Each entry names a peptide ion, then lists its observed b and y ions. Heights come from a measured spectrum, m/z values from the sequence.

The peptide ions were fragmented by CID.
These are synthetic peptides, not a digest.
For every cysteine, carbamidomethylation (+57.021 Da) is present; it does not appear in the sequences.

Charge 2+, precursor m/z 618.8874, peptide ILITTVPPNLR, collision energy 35
BEGIN PEAKS
175.1190, 1 y1
227.1754, 34 b2
288.2030, 2 y2
298.6794, 4 y5²⁺
340.2595, 23 b3
348.2136, 1 y6²⁺
402.2459, 1 y3
441.3072, 26 b4
449.2613, 1 y8²⁺
499.2987, 11 y4
542.3548, 54 b5
562.3453, 6 y10²⁺
596.3515, 1000 y5
641.4232, 288 b6
695.4199, 150 y6
738.4760, 3 b7
796.4676, 68 y7
835.5287, 2 b8
897.5153, 107 y8
949.5717, 2 b9
1010.5993, 42 y9
1062.6558, 4 b10
1123.6833, 1 y10
END PEAKS

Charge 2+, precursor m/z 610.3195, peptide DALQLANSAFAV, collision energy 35
BEGIN PEAKS
187.0713, 57 b2
189.1234, 251 y2
300.1554, 304 b3
336.1918, 271 y3
407.2289, 121 y4
428.2140, 438 b4
494.2609, 780 y5
541.2980, 898 b5
612.3351, 8 b6
679.3409, 868 y7
726.3781, 717 b7
792.4250, 727 y8
813.4101, 139 b8
884.4472, 389 b9
920.4836, 492 y9
1031.5156, 1000 b10
1033.5676, 53 y10
1102.5527, 641 b11
1104.6047, 26 y11
END PEAKS

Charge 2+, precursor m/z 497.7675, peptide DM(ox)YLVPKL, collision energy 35
BEGIN PEAKS
260.1969, 36 y2
263.0696, 161 b2
285.2047, 7 y5²⁺
357.2496, 1000 y3
426.1329, 141 b3
432.2202, 91 b7²⁺
440.2541, 67 y7²⁺
456.3181, 256 y4
539.2170, 240 b4
569.4021, 120 y5
638.2854, 655 b5
732.4655, 263 y6
735.3382, 26 b6
863.4332, 21 b7
879.5009, 1 y7
END PEAKS

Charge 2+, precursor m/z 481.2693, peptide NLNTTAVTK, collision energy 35
BEGIN PEAKS
147.1128, 7 y1
228.1343, 348 b2
248.1605, 61 y2
342.1772, 34 b3
347.2289, 31 y3
367.7058, 6 y7²⁺
418.2660, 41 y4
424.2478, 81 y8²⁺
443.2249, 37 b4
519.3137, 74 y5
544.2725, 8 b5
615.3097, 7 b6
620.3614, 207 y6
714.3781, 28 b7
734.4043, 1000 y7
815.4258, 13 b8
847.4883, 7 y8
END PEAKS

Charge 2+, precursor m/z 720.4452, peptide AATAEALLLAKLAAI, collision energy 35
BEGIN PEAKS
203.1390, 9 y2
244.1292, 1 b3
274.1761, 13 y3
315.1663, 3 b4
350.2418, 1 y7²⁺
387.2602, 28 y4
444.2089, 7 b5
463.3259, 1 y9²⁺
498.8444, 12 y10²⁺
515.2460, 171 b6
515.3552, 171 y5
563.3657, 75 y11²⁺
586.3923, 117 y6
598.8843, 102 y12²⁺
619.3793, 1000 b13²⁺
628.3301, 41 b7
649.4081, 2 y13²⁺
699.4763, 59 y7
741.4141, 72 b8
812.5604, 48 y8
854.4982, 134 b9
925.5353, 220 b10
925.6445, 220 y9
996.6816, 24 y10
1053.6302, 87 b11
1125.7241, 9 y11
1166.7144, 101 b12
1196.7612, 7 y12
1237.7515, 320 b13
1297.8090, 1 y13
1308.7886, 47 b14
END PEAKS

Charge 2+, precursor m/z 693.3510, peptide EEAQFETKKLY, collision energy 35
BEGIN PEAKS
259.0925, 53 b2
295.1652, 139 y2
330.1296, 31 b3
391.2263, 1 y6²⁺
423.2602, 171 y3
458.1881, 31 b4
464.7606, 69 y7²⁺
528.7899, 60 y8²⁺
546.2720, 86 b9²⁺
551.3552, 72 y4
564.3084, 525 y9²⁺
602.8140, 1000 b10²⁺
605.2566, 38 b5
628.8297, 160 y10²⁺
652.4028, 211 y5
734.2991, 44 b6
781.4454, 138 y6
835.3469, 44 b7
928.5139, 289 y7
963.4418, 63 b8
1056.5724, 53 y8
1091.5367, 253 b9
1127.6095, 59 y9
1204.6208, 16 b10
1256.6521, 1 y10
END PEAKS

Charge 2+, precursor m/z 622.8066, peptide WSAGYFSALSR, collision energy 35
BEGIN PEAKS
175.1190, 6 y1
262.1510, 112 y2
267.1557, 1 y5²⁺
274.1186, 173 b2
345.1557, 53 b3
375.2350, 296 y3
402.1772, 46 b4
422.2216, 9 y7²⁺
446.2722, 238 y4
486.2509, 99 y9²⁺
529.7669, 32 y10²⁺
533.3042, 456 y5
565.2405, 259 b5
680.3726, 1000 y6
712.3090, 87 b6
799.3409, 42 b7
843.4359, 264 y7
870.3781, 67 b8
900.4574, 598 y8
971.4945, 987 y9
983.4622, 88 b9
1058.5265, 201 y10
1070.4941, 42 b10
END PEAKS

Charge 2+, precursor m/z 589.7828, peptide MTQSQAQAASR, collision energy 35
BEGIN PEAKS
175.1190, 35 y1
233.0954, 75 b2
262.1510, 455 y2
302.1641, 10 y6²⁺
333.1881, 462 y3
361.1540, 120 b3
366.1934, 13 y7²⁺
404.2252, 752 y4
409.7094, 11 y8²⁺
448.1860, 153 b4
473.7387, 798 y9²⁺
524.2625, 314 y10²⁺
532.2838, 602 y5
576.2446, 410 b5
603.3209, 1000 y6
647.2817, 248 b6
731.3795, 400 y7
775.3403, 328 b7
818.4115, 1000 y8
846.3774, 259 b8
917.4146, 360 b9
946.4701, 218 y9
1004.4466, 104 b10
1047.5178, 39 y10
END PEAKS

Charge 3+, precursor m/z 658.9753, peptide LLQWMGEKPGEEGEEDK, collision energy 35
BEGIN PEAKS
196.0948, 1 y3²⁺
227.1754, 59 b2
262.1397, 24 y2
289.1268, 3 y5²⁺
355.2340, 135 b3
391.1823, 13 y3
418.1694, 8 y7²⁺
493.7600, 15 b8²⁺
495.2065, 127 y9²⁺
520.2249, 15 y4
541.3133, 119 b4
542.2864, 60 b9²⁺
559.2540, 188 y10²⁺
577.2464, 252 y5
623.7753, 101 y11²⁺
652.2861, 590 y12²⁺
672.3538, 126 b5
699.8397, 20 b12²⁺
706.2890, 37 y6
717.8063, 450 y13²⁺
728.3505, 17 b13²⁺
729.3752, 19 b6
792.8718, 17 b14²⁺
810.8459, 1000 y14²⁺
835.3316, 24 y7
857.3931, 31 b15²⁺
858.4178, 59 b7
874.8752, 793 y15²⁺
892.3530, 19 y8
914.9066, 34 b16²⁺
931.4173, 92 y16²⁺
986.5128, 38 b8
989.4058, 86 y9
1083.5656, 4 b9
1117.5007, 6 y10
1140.5870, 1 b10
1246.5433, 2 y11
1303.5648, 2 y12
1434.6053, 1 y13
1455.6937, 2 b13
END PEAKS

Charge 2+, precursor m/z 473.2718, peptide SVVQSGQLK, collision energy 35
BEGIN PEAKS
147.1128, 16 y1
187.1077, 273 b2
223.1421, 1 y4²⁺
260.1969, 44 y2
286.1761, 172 b3
330.6874, 9 y6²⁺
380.2216, 1000 y7²⁺
388.2554, 26 y3
414.2347, 83 b4
429.7558, 12 y8²⁺
445.2769, 151 y4
501.2667, 60 b5
532.3090, 315 y5
558.2882, 9 b6
660.3675, 405 y6
686.3468, 32 b7
759.4359, 647 y7
799.4308, 65 b8
858.5043, 2 y8
END PEAKS

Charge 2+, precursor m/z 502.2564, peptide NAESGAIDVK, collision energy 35
BEGIN PEAKS
147.1128, 12 y1
186.0873, 358 b2
246.1812, 130 y2
273.1683, 1 y5²⁺
315.1299, 307 b3
345.1951, 4 y7²⁺
361.2082, 170 y3
402.1619, 125 b4
409.7163, 26 y8²⁺
445.2349, 102 y9²⁺
459.1834, 22 b5
474.2922, 174 y4
530.2205, 38 b6
545.3293, 75 y5
602.3508, 338 y6
643.3046, 71 b7
689.3828, 1000 y7
758.3315, 123 b8
818.4254, 929 y8
857.4000, 70 b9
889.4625, 26 y9
END PEAKS